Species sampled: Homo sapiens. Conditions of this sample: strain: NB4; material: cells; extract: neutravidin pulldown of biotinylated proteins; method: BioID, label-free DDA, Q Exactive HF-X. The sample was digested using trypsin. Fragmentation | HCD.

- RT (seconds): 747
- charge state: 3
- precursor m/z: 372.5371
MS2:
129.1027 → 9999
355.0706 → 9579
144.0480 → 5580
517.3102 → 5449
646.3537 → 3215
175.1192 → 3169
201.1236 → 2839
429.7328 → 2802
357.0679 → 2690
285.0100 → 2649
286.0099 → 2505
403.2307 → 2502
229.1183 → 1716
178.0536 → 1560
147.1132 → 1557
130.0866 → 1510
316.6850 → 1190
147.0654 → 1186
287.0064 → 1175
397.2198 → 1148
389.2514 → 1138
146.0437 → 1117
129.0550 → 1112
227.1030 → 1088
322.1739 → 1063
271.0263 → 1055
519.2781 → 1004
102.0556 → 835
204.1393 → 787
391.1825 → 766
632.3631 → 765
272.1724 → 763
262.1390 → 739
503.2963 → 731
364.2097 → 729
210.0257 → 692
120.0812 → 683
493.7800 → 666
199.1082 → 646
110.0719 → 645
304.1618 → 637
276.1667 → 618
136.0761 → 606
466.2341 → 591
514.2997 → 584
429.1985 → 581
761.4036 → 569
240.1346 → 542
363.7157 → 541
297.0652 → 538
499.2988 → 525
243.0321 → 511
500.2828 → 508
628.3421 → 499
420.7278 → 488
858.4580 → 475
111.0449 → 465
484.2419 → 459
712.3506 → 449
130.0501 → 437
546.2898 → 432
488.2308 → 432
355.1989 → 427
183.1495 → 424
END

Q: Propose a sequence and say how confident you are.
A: (ac)-SKPELKEDK [99%]

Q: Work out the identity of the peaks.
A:
  147.1132 y1
  262.1390 y2
  391.1825 y3
  519.2781 y4
  632.3631 y5
  316.6850 y5^2
  761.4036 y6
  858.4580 y7
  429.7328 y7^2
  493.7800 y8^2
  130.0501 b1
  355.1989 b3
  484.2419 b4
  129.1027 y1-H2O
  130.0866 y1-NH3
  420.7278 y7-H2O^2
  240.1346 b2-H2O
  466.2341 b4-H2O
  102.0556 a1

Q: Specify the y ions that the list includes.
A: y1, y2, y3, y4, y5, y6, y7 and y8.

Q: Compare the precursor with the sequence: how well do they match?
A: Computed m/z 372.5363, giving +2.2 ppm error.

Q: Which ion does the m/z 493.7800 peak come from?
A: The signal at m/z 493.7800 corresponds to y8^2, namely the last 8 residues (KPELKEDK), charge 2+.